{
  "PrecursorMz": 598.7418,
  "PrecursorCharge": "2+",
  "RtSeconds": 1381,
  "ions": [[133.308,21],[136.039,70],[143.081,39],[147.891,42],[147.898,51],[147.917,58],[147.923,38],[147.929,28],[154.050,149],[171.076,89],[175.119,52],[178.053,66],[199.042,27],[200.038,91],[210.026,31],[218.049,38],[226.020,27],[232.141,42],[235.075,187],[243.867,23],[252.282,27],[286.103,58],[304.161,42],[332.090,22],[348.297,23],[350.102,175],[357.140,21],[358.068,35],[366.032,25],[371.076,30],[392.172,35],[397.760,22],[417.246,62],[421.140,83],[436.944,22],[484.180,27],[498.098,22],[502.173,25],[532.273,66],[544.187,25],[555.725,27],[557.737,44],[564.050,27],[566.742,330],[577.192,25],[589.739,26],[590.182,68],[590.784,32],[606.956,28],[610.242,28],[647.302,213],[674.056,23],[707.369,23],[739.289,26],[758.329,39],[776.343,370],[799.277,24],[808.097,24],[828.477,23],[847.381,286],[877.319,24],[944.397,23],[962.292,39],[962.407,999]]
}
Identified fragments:
ion	m/z
y1 +R	175.119
y2 +E	304.161
y3 +I	417.246
y4 +D	532.273
y5 +D	647.302
y6 +E	776.343
y7 +A	847.381
y8 +D	962.407
b2 +SM[Oxidation]	235.075
b3 +D	350.102
b4 +A	421.140
y6-H2O	758.329
y8-H2O	944.397
b2-CH4SO	171.076
b3-CH4SO	286.103
b3-H2O	332.090
b4-CH4SO	357.140
precursor-CH4SO++	566.742
precursor-H2O++	589.739
Best match: SM[Oxidation]DAEDDIER
Confidence: almost certain
Modified residues: oxidation on M2 | Formula: C45H73N13O23S | Calculated monoisotopic mass: 1195.4663 Da | Precursor error: +2.3 ppm | Bond coverage: 8 of 9 | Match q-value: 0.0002 | From protein: Transcription termination/antitermination protein NusG (nusG, A0A916NZE0) | Residues the ladder does not order: S1-M2

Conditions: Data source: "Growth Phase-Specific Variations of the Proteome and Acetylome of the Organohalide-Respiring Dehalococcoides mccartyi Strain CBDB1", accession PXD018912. This sample is of Dehalococcoides mccartyi CBDB1 origin. The study examines how the proteome and the lysine acetylome of the organohalide-respiring bacterium Dehalococcoides mccartyi strain CBDB1 change across growth phases when it grows on 1,2,3-trichlorobenzene. Triplicate cultures were harvested in exponential and stationary phase. A second experiment also covered the inoculum and a control culture without electron acceptor, alongside transcript quantification of reductive dehalogenase genes. Experimental condition: strain: CBDB1; material: cells; medium: carbonate-buffered synthetic medium with acetate, hydrogen and 1,2,3-trichlorobenzene. Peptides were produced with trypsin as the protease.